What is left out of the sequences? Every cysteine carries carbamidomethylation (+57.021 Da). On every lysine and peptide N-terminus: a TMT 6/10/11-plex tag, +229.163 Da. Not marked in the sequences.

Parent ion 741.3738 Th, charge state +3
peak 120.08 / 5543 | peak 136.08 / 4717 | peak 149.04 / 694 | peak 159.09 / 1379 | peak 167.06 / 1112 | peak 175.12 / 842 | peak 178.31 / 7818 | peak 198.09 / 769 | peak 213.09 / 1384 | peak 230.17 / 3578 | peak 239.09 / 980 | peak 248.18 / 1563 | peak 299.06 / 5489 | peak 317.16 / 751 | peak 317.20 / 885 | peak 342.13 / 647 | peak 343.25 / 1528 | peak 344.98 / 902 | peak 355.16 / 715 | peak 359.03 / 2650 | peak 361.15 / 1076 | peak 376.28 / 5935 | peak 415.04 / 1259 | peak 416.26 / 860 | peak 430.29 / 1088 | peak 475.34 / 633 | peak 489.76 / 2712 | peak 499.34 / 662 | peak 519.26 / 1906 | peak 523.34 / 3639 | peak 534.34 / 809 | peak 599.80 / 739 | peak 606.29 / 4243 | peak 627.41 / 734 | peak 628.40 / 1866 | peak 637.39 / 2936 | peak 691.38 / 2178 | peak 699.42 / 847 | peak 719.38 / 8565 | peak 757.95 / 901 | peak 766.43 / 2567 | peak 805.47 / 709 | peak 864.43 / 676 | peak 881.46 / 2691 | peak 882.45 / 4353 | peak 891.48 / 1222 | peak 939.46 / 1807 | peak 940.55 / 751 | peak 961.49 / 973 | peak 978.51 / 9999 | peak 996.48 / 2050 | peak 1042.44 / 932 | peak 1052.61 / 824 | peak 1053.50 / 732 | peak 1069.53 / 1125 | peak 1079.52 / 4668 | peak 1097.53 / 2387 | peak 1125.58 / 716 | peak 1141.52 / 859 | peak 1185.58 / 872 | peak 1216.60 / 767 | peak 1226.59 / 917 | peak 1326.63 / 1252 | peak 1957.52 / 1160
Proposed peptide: SSDSIYGGTFPDENFK
Confidence: 99%
Not ruled out: none close
Modifications: only the fixed ones
Explained intensity: 63%
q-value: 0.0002
Residues the ladder does not order: S2-D3
Labelled peaks: 376.28: y(1), 523.34: y(2), 637.39: y(3), 766.43: y(4), 881.46: y(5), 978.51: y(6), 489.76: y(6)²⁺, 1125.58: y(7), 317.20: b(1), 519.26: b(3), 606.29: b(4), 719.38: b(5), 882.45: b(6), 939.46: b(7), 996.48: b(8), 1097.53: b(9), 961.49: y(6)-NH3, 864.43: b(6)-H2O, 1079.52: b(9)-H2O, 1226.59: b(10)-H2O, 691.38: a(5), 1069.53: a(9), 213.09: int. PD, 342.13: int. PDE, 120.08: immonium F, 136.08: immonium Y, 230.17: whole tag

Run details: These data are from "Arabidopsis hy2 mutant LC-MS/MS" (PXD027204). This sample is of Arabidopsis thaliana origin. The study asks how the phytochromobilin synthase gene HY2 takes part in the salt stress response of Arabidopsis. Seedlings of wild type (Col-4) and the hy2 mutant were treated with 200 mM NaCl or water (mock) for 5 h. Proteins were compared by TMT6-labelled quantitative proteomics with peptide pre-fractionation. Conditions of this sample: strain: Col-4; material: seedlings; genotype: wild type; medium: half-strength Murashige and Skoog, 1% sucrose, agar; fraction: 5. The peptides come from proteins digested with trypsin. The measurements used Orbitrap Fusion Lumos as the mass spectrometer and HCD for fragmentation.